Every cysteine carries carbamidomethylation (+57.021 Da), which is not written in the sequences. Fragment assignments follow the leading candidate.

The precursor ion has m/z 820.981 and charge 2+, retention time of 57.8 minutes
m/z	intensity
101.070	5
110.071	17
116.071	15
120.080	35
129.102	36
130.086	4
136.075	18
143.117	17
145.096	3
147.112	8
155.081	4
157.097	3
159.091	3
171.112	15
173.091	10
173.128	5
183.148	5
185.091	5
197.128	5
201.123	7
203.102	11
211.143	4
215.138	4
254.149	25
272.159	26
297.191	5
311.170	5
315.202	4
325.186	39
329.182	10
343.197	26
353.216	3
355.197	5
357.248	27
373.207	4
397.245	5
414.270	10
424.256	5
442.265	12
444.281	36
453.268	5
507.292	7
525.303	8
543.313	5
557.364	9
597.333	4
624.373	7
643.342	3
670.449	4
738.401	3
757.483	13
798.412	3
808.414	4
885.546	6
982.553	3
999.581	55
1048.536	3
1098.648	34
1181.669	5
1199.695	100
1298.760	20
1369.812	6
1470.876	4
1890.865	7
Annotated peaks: 101.070 [immonium Q] | 129.102 [y1-H2O+] | 130.086 [y1-NH3+] | 143.117 [a2+] | 145.096 [int TA-CO] | 147.112 [y1+] | 155.081 [int TA-H2O] | 157.097 [int SP-CO] | 171.112 [b2+] | 173.091 [int TA] | 173.128 [int VT-CO] | 183.148 [int PL-CO] | 185.091 [int SP] | 197.128 [int IT-H2O] | 201.123 [int VT] | 211.143 [int PL] | 215.138 [int IT] | 254.149 [b3-H2O+] | 272.159 [b3+] | 311.170 [int QSL-H2O] | 315.202 [a4+] | 325.186 [b4-H2O+] | 329.182 [int QSL] | 343.197 [b4+] | 357.248 [y3+] | 373.207 [int TAVT] | 414.270 [a5+] | 424.256 [b5-H2O+] | 442.265 [b5+] | 444.281 [y4+] | 525.303 [b6-H2O+] | 543.313 [b6+] | 557.364 [y5+] | 624.373 [b7-H2O+] | 670.449 [y6+] | 757.483 [y7+] | 885.546 [y8+] | 982.553 [y9-NH3+] | 999.581 [y9+] | 1098.648 [y10+] | 1199.695 [y11+] | 1298.760 [y12+] | 1369.812 [y13+]
Putative IDs:
#1 GITAVTVNQSLLSPLK (99%)
Mods: none
Chemical formula: C73H129N19O23
Theoretical neutral mass: 1639.9509 Da
Explained intensity: 80%
Bond coverage: 13 of 15
Protein: Keratin, type II cytoskeletal 8 (Krt8, P11679)
Organism: Mus musculus
Precursor neutral mass: 1639.947 Da
Residues whose order the peaks leave open: G1-I2, P14-L15

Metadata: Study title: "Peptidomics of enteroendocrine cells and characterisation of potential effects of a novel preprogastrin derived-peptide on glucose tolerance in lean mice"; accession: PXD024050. Sample: Mus musculus. The peptides were not produced by a protease digestion step. Which instrument? Q Exactive.